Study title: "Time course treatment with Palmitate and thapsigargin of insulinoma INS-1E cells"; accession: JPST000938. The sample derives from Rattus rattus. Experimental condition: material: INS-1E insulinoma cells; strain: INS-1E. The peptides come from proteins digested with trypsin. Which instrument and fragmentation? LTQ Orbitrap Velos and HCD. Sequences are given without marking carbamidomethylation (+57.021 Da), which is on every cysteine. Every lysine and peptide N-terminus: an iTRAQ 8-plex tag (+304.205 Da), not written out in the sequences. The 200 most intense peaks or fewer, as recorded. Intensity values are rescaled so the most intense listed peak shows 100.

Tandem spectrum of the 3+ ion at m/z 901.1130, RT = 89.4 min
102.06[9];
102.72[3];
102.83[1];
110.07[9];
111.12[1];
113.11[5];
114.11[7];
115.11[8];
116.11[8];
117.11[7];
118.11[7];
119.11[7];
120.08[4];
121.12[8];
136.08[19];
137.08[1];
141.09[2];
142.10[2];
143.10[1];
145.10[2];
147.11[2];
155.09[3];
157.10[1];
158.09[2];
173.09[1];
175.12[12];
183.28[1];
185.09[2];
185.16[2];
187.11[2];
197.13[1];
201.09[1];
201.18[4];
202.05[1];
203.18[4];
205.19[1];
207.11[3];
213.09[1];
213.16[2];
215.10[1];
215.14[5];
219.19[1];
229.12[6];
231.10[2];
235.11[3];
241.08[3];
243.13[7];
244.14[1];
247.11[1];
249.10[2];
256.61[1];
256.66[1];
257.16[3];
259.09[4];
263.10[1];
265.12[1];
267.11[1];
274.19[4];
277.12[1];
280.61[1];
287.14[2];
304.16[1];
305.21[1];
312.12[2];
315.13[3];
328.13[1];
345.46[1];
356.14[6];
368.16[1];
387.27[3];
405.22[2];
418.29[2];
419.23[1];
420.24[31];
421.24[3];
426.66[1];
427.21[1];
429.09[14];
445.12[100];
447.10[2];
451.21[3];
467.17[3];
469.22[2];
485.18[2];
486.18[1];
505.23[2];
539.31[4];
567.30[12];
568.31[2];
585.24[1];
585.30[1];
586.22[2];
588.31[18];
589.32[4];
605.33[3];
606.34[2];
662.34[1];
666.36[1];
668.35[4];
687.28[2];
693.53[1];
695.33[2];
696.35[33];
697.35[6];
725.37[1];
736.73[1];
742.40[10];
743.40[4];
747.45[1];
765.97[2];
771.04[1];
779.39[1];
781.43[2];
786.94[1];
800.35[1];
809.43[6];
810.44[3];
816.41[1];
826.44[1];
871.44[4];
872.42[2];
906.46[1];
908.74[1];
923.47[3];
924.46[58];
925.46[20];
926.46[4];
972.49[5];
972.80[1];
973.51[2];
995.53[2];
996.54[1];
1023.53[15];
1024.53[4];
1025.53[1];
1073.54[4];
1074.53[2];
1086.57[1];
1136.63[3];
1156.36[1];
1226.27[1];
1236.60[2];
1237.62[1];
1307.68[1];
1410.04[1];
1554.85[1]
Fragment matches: y1 175.12, y2 274.19, y3 387.27, y4 605.33, y5 742.40, y6 871.44, y7 972.49, y8 1073.54, y9 1236.60, b1 420.24, b2 567.30, b3 696.35, b4 809.43, b5 924.46, b6 1023.53, b7 1136.63, y1-NH3 158.09, y2-NH3 257.16, y4-NH3 588.31, y5-NH3 725.37, y6-H2O 2+ 427.21, b5-H2O 906.46, a2 539.31, a3 668.35, a6 995.53, int. EA-CO 173.09, int. VL-CO 185.16, int. DV-CO 187.11, int. EA 201.09, int. AY-CO 207.11, int. TE-H2O 213.09, int. VL 213.16, int. DV 215.10, int. EL-CO 215.14, int. LD 229.12, int. TE 231.10, int. AY 235.11, int. EE-H2O 241.08, int. EL 243.13, int. YT-H2O 247.11, int. EH-H2O 249.10, int. EE 259.09, int. YT 265.12, int. EH 267.11, int. FE 277.12, int. HW[+31.9898] 356.14, int. TEH 368.16, int. EHW[+31.9898]-H2O 467.17, int. HW[+31.9898]L 469.22, int. EHW[+31.9898] 485.18, int. FELD 505.23, int. TEHW[+31.9898] 586.22, Imm-E 102.06, Imm-H 110.07, Imm-Y 136.08, tag reporter 113.11, tag reporter 114.11, tag reporter 115.11, tag reporter 116.11, tag reporter 117.11, tag reporter 118.11, tag reporter 119.11, tag reporter 121.12, Imm-Y M+1 137.08, int. EL M+1 244.14, b1 M+1 421.24, int. EHW[+31.9898] M+1 486.18, b2 M+1 568.31, y4-NH3 M+1 589.32, y4 M+1 606.34, b3 M+1 697.35, y5 M+1 743.40, b4 M+1 810.44, b5 M+1 925.46, b5 M+2 926.46, y7 M+1 973.51, a6 M+1 996.54, b6 M+1 1024.53, b6 M+2 1025.53, y8 M+1 1074.53, y9 M+1 1237.62
Likeliest peptide: DFELDVLEEAYTTEHW[+31.9898]LVR, high, 90%
Modifications: dioxidation on W16 | Calculated mass: 2700.3226 Da | Error: -2.0 ppm | Explained intensity: 69% | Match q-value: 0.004 | Protein: Dolichyl-diphosphooligosaccharide--protein glycosyltransferase subunit STT3A (Stt3a, A0A8I6AND0) | Protein positions: 720-738 | Neutral mass: 2700.317 Da